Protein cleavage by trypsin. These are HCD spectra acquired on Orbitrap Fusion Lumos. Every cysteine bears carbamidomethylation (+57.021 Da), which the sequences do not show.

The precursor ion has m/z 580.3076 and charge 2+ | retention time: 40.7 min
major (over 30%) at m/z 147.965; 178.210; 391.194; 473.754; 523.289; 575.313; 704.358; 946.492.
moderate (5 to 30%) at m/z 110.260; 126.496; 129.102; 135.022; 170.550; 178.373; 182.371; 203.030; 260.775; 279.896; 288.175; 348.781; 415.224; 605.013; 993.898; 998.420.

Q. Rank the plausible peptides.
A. GGVK[+114.0429]EALSER (high)

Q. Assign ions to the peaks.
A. y3 at 391.194; y7^2 at 473.754; y8^2 at 523.289; y5 at 575.313; y6 at 704.358; y7 at 946.492